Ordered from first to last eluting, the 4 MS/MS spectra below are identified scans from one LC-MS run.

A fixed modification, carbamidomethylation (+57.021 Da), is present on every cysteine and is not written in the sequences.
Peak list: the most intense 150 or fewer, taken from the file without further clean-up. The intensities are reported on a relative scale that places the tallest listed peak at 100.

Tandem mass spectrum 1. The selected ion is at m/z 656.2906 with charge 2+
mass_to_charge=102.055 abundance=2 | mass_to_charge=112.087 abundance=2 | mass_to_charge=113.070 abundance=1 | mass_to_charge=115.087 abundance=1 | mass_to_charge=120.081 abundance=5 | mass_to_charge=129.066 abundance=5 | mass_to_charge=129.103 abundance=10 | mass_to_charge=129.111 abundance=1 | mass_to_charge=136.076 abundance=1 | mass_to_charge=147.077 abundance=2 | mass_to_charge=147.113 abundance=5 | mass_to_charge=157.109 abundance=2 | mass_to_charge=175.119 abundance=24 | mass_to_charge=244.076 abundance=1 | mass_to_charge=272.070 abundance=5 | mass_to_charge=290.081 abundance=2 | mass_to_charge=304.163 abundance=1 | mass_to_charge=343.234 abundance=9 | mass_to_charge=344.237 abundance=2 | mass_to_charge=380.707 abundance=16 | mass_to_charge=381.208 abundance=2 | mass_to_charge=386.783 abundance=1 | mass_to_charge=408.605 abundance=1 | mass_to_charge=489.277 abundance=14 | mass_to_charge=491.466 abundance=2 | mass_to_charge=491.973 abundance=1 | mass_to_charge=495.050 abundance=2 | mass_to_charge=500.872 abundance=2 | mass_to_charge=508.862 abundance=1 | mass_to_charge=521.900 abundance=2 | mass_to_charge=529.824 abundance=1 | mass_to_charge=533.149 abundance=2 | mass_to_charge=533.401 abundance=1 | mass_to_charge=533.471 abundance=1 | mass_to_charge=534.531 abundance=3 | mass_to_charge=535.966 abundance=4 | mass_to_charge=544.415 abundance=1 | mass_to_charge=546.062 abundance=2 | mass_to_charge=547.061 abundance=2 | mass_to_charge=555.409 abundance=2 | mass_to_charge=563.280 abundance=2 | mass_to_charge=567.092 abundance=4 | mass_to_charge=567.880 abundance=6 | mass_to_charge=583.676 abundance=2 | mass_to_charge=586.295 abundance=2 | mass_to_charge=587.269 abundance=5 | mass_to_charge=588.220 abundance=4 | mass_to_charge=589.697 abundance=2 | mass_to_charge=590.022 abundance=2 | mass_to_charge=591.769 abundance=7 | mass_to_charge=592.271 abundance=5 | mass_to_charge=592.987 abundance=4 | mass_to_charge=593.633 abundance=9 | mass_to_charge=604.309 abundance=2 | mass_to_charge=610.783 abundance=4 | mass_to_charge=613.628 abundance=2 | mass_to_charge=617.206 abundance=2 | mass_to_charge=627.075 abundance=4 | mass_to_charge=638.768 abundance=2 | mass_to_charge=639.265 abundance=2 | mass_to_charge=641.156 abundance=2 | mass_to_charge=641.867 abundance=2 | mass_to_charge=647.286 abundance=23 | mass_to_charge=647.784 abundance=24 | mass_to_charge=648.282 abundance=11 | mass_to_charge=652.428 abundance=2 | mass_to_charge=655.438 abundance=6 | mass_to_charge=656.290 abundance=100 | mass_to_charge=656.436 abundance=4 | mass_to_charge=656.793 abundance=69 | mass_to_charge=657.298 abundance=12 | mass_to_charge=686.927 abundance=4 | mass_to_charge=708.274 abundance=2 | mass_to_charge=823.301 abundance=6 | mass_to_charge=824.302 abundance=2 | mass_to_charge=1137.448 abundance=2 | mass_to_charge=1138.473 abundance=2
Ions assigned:
  656.290 prec(2+)
  656.793 prec(2+)+i
  647.784 prec-NH3(2+)
  175.119 y1
  647.286 prec-H2O(2+)
  380.707 y6(2+)
  489.277 y4
  657.298 prec(2+)+2i
  648.282 prec-NH3(2+)+i
  591.769 y9(2+)
  823.301 b6
  592.271 y9(2+)+i
  120.081 imm(F)
  587.269 y5-NH3
  272.070 b2-H2O
  1137.448 b9
  381.208 y6(2+)+i
  102.055 a1
  290.081 b2
  824.302 b6+i
  112.087 imm(R-NH3)
  708.274 b5
  157.109 y1-H2O
  586.295 y5-H2O
  604.309 y5
  304.163 y2
Match: ECFDRDGKER
Estimated confidence: almost certain

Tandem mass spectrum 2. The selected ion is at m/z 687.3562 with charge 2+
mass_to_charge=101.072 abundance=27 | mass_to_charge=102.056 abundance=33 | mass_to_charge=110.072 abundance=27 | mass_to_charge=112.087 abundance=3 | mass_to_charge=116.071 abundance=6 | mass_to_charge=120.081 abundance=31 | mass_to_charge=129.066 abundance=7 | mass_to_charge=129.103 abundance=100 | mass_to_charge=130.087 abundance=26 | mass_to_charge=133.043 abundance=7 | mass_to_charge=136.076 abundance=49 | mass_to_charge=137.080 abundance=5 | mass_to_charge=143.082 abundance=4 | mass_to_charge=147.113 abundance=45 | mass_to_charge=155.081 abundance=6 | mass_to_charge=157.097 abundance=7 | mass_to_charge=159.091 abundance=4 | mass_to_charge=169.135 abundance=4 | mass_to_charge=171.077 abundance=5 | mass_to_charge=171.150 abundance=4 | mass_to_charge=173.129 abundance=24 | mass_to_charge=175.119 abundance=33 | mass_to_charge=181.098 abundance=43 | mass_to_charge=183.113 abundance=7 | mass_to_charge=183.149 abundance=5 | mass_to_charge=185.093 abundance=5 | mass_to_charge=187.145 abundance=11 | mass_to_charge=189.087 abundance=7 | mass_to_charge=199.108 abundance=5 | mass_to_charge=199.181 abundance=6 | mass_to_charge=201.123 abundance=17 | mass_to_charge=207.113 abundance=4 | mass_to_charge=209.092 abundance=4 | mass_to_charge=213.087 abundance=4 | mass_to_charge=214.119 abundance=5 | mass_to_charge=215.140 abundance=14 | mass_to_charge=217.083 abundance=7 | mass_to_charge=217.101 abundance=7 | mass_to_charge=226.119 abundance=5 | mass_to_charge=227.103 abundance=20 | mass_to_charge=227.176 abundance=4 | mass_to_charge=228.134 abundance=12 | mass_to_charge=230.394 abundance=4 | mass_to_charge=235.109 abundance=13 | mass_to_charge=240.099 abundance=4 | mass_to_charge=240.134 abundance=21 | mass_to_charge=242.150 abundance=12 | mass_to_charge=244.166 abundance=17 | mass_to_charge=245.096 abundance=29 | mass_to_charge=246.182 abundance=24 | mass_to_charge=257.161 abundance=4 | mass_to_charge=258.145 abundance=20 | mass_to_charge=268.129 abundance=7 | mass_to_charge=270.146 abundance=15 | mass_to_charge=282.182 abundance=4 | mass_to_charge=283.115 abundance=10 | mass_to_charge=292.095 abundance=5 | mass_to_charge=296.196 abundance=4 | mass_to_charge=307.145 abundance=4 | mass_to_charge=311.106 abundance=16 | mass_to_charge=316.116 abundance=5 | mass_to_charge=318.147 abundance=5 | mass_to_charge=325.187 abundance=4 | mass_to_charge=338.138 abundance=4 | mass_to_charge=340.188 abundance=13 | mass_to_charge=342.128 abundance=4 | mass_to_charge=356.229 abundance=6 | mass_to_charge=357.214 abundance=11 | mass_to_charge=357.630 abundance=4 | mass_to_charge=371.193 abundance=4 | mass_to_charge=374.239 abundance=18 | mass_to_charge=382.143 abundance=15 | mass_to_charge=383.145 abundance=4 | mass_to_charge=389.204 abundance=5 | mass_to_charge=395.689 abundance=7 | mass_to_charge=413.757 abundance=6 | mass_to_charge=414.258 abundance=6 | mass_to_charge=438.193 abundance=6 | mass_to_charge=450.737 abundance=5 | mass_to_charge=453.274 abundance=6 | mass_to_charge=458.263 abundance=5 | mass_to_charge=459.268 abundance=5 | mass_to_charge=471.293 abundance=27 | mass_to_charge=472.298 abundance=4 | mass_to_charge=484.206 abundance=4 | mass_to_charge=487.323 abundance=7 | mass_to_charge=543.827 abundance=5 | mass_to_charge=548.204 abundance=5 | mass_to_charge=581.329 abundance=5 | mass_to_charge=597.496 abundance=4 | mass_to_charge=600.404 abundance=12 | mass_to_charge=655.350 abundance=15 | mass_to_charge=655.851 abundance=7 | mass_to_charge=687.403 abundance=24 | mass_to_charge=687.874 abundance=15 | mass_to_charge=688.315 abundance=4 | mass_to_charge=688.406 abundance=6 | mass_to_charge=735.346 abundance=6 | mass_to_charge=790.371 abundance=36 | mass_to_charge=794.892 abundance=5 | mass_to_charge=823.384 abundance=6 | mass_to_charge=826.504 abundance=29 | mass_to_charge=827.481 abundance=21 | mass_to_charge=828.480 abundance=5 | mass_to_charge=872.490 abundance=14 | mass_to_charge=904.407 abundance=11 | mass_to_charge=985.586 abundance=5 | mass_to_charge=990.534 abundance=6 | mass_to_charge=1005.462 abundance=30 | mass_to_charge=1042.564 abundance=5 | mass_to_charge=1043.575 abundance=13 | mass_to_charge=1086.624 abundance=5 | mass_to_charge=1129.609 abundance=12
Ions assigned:
  129.103 y1-H2O
  147.113 y1
  181.098 b2-CH4SO
  102.056 imm(E)
  826.504 y7
  245.096 b2
  101.072 imm(Q)
  130.087 y1-NH3
  246.182 y2
  374.239 y3
  655.350 prec-CH4SO(2+)
  1129.609 y10
  600.404 y5
  357.214 y3-NH3
  487.323 y4
  655.851 prec-CH4SO(2+)+i
  217.101 a2
  268.129 b3-CH4SO
  356.229 y6-H2O(2+)
  413.757 y7(2+)
  414.258 y7(2+)+i
  823.384 b8-CH4SO
  548.204 b5
  484.206 b5-CH4SO
Match: M(ox)PSSEPELIQVK
Estimated confidence: almost certain

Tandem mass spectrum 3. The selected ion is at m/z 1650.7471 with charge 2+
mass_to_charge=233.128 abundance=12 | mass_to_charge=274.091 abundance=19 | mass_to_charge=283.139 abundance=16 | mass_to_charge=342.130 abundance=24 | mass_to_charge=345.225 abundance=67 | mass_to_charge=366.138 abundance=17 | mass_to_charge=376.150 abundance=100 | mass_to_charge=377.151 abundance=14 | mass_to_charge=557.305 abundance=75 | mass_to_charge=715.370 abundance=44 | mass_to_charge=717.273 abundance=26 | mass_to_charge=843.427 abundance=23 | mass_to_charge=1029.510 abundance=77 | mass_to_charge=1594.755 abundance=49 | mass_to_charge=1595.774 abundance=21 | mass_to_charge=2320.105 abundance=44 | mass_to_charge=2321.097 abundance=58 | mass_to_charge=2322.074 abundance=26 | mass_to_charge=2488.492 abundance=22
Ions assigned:
  376.150 internal PYD
  1029.510 y9
  557.305 y5
  345.225 y3
  2321.097 y21+i
  1594.755 y14
  715.370 y7
  2320.105 y21
  717.273 internal PYDPED
  342.130 internal DPE
  843.427 y8
  283.139 internal PGQ
  377.151 internal PYD+i
Match: YTPYDPEDPGQETNVSMSFIWQSAPDIGR
Estimated confidence: highly likely

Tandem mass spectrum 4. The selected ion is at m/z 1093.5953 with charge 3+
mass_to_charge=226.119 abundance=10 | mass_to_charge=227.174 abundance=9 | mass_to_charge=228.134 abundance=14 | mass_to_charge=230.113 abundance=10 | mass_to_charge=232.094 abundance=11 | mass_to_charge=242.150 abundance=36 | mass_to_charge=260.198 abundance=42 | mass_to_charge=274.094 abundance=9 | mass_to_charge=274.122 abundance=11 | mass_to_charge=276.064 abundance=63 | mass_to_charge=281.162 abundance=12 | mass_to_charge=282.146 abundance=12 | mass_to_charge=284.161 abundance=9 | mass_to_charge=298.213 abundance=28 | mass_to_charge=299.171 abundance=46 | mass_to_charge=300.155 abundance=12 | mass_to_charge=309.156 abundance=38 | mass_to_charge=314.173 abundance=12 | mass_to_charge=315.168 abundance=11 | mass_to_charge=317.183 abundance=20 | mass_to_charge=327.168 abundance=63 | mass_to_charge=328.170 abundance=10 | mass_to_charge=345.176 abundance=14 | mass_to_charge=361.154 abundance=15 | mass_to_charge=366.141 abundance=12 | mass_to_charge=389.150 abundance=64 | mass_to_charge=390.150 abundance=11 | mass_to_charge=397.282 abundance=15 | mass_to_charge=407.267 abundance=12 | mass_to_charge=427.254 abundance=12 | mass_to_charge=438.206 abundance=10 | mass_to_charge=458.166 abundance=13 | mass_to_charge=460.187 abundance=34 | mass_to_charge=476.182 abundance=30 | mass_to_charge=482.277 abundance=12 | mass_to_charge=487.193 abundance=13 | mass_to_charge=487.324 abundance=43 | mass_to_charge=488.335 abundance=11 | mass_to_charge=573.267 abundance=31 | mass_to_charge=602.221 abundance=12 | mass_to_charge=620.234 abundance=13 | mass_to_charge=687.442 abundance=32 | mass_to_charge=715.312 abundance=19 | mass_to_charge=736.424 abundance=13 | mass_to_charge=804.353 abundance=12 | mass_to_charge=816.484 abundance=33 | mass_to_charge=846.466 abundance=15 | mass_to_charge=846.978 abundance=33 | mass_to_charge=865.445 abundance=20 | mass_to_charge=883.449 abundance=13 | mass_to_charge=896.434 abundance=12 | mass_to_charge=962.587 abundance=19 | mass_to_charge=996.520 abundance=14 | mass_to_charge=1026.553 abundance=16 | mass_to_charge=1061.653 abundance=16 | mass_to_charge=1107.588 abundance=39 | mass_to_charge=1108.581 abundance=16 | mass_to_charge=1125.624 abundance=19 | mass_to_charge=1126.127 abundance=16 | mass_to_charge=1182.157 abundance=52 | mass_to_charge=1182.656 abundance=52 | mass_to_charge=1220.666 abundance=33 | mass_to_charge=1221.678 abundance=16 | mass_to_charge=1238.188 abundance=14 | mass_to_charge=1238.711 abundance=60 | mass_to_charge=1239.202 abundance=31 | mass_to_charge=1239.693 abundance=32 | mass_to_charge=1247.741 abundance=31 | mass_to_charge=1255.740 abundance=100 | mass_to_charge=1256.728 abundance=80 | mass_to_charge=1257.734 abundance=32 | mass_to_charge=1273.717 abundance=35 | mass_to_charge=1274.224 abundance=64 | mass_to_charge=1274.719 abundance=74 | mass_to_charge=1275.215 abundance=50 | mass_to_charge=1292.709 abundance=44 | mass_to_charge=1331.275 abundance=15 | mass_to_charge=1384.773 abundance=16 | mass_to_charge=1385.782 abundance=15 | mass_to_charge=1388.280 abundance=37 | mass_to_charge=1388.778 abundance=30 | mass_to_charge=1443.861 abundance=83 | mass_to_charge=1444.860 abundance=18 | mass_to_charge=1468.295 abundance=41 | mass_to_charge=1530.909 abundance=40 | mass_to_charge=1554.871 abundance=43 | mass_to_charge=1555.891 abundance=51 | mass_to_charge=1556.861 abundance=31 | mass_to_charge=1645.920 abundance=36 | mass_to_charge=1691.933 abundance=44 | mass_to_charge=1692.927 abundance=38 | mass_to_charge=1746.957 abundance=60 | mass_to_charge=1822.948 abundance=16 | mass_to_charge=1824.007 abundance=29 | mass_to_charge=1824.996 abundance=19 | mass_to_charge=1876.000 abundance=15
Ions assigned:
  1255.740 y11
  1274.719 y23(2+)+2i
  1274.224 y23(2+)+i
  389.150 internal LCD
  327.168 b4-H2O
  1238.711 y11-NH3
  1275.215 y23(2+)+3i
  1691.933 y15
  487.324 y4
  1554.871 y14
  260.198 y2
  1692.927 y15+i
  1273.717 y23(2+)
  460.187 internal CDIA
  816.484 y7
  687.442 y6
  476.182 internal SLCD
  298.213 internal IAI
  317.183 a4
  715.312 b7-H2O
  1384.773 y12
  1822.948 y16
  361.154 internal SLC
  1385.782 y12+i
  846.466 y15(2+)
  397.282 internal AILV
  345.176 b4
  1238.188 y22(2+)
  487.193 b5-H2O
  620.234 b6
  314.173 internal VVD
  300.155 internal DIA
  804.353 b8
  427.254 internal LVVD
  602.221 b6-H2O
  315.168 internal SIN
  390.150 internal LCD+i
  232.094 b3
  328.170 b4-H2O+i
Match: GSSLCDIAILVVDIMHGLEPQTIESINILK
Estimated confidence: highly likely

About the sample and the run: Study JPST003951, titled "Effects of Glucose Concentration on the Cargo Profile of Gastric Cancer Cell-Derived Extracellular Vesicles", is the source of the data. The origin of the sample is Mus musculus. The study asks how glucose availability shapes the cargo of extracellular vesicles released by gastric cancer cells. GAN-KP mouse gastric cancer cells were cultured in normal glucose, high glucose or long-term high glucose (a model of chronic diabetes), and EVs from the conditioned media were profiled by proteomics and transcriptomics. Sample conditions: strain: GAN-KP gastric cancer cells; material: extracellular vesicles from conditioned medium. Proteolytic enzyme: trypsin. What were the spectra measured on? Q Exactive.